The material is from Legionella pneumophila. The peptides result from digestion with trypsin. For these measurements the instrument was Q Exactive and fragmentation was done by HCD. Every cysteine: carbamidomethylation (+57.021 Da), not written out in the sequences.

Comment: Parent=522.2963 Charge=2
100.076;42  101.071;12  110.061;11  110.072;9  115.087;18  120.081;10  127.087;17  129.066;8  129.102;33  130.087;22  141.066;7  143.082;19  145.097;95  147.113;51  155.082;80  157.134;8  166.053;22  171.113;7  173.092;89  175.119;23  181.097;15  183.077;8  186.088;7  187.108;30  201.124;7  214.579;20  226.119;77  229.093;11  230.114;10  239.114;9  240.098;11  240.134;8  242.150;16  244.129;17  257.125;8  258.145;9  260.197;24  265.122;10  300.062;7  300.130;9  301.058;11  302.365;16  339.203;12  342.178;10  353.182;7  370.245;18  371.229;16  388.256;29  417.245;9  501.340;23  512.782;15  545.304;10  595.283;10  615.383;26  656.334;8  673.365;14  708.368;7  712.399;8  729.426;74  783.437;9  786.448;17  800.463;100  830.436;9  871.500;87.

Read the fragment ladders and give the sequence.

Taking the precursor at m/z 522.2963 with its charge of 2+, we get a neutral mass of 1042.578 Da.

y series from the C-terminal end, starting value H2O + H+ (19.018):
y1 147.113: +128.095 = K
y2 260.197: +113.084 = L/I
y3 388.256: +128.059 = Q
y4 501.340: +113.084 = L/I
y5 615.383: +114.043 = N
y6 729.426: +114.043 = N
y7 800.463: +71.037 = A
y8 871.500: +71.037 = A
Final y -> MH+: 172.09 = a gap consistent with A + T

The b ions, taken from the N-terminus, build up from a proton (1.007):
b2 173.092: +172.085 = a gap consistent with A + T
b3 244.129: +71.037 = A
b 656.334: +412.205 = residues not identified by this step
From the final b ion to the full peptide (MH+, water subtracted): 369.24 = residues not identified by this step

Partial sequence: [gap 172.085]AANNLQLK. I and L are not distinguished.

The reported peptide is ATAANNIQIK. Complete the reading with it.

172.085 Da is AT, whose residues add up to 172.085.
The peptide's calculated mass is 1042.577 Da.

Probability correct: 99%
Labelled peaks:
101.071	imm Q
115.087	internal AA-CO
129.102	y1-H2O
130.087	y1-NH3
143.082	internal AA
145.097	a2
147.113	y1
155.082	b2-H2O
173.092	b2
186.088	internal AN
226.119	b3-H2O
229.093	internal NN
242.150	internal IQ
244.129	b3
257.125	internal AAN
260.197	y2
300.130	internal ANN
342.178	internal NNI
370.245	y3-H2O
371.229	y3-NH3
388.256	y3
501.340	y4
615.383	y5
656.334	b7
712.399	y6-NH3
729.426	y6
783.437	y7-NH3
800.463	y7
871.500	y8